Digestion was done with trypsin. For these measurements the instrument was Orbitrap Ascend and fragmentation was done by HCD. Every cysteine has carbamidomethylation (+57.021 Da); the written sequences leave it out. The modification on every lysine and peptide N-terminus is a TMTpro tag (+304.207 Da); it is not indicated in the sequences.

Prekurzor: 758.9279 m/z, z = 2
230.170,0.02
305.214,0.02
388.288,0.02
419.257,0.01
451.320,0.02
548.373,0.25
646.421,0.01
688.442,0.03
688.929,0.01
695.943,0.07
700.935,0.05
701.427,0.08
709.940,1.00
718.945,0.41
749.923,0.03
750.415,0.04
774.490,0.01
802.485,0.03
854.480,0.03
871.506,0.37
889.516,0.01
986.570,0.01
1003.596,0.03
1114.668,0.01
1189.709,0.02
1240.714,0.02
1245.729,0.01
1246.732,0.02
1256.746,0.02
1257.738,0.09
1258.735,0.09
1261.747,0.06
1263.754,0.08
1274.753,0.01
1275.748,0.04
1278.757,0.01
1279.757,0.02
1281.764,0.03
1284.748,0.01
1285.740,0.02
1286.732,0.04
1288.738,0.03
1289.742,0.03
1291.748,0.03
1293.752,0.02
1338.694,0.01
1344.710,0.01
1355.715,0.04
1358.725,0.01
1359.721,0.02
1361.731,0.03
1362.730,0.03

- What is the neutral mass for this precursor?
  1515.841 Da. Working: subtract the proton mass 1.00728 from the m/z, then multiply by 2.

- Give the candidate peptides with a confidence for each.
  NLRNS[+79.9663]PK [very strong]

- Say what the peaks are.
  305.214 intact tag
419.257 b1+
451.320 y1+
548.373 y2+
688.442 b3+
709.940 parent-H3PO4++
749.923 parent-H2O++
750.415 parent-NH3++
774.490 a4+
802.485 b4+
871.506 b5-H3PO4+

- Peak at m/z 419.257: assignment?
  That's b1+ at m/z 419.257, in other words the first residue (N), charge 1+.